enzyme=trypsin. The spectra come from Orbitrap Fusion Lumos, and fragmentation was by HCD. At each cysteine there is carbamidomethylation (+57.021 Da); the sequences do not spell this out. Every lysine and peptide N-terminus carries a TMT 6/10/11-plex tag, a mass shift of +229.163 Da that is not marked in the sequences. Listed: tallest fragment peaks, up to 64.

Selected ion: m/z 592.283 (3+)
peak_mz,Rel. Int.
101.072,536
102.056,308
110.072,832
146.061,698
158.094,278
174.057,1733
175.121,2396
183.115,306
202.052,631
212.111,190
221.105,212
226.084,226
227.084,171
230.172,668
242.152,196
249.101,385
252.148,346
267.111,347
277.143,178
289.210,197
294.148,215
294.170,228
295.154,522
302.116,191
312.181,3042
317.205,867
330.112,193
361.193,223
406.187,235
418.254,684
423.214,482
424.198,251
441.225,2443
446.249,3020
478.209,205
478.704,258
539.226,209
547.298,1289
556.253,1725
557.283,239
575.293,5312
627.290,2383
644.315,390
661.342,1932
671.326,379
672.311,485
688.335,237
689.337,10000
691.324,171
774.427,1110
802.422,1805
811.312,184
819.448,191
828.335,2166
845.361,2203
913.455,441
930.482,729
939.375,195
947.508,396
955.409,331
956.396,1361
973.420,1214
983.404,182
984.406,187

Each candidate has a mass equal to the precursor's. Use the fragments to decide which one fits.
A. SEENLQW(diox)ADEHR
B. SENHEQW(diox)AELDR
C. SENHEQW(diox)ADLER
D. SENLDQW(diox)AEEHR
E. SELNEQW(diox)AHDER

A. A count of matched b and y ions gives 13 for A, 3 for B, 3 for C, 5 for D and 9 for E.

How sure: high
Matched peaks: b4+ at 689.337, b3+ at 575.293, y2+ at 312.181, b2+ at 446.249, y3+ at 441.225, y1+ at 175.121, y5+ at 627.290, y6+ at 845.361, y6-NH3+ at 828.335, a4+ at 661.342, b5+ at 802.422, y4+ at 556.253, y7-NH3+ at 956.396, a3+ at 547.298, y7+ at 973.420, a5+ at 774.427, b1+ at 317.205, imm H at 110.072, b6+ at 930.482, a2+ at 418.254, intact tag at 230.172, imm Q at 101.072, y2-NH3+ at 295.154, b4-NH3+ at 672.311, y3-H2O+ at 423.214, b6-NH3+ at 913.455, internal-EH-H2O at 249.101, b4-H2O+ at 671.326, internal-EH at 267.111, y7-H2O+ at 955.409, imm E at 102.056, y1-NH3+ at 158.094, y7-NH3++ at 478.704, y3-NH3+ at 424.198, b3-H2O+ at 557.283, y2-H2O+ at 294.170, y4-NH3+ at 539.226, y7-H2O++ at 478.209, a1+ at 289.210, internal-LQ at 242.152, y3-H2O++ at 212.111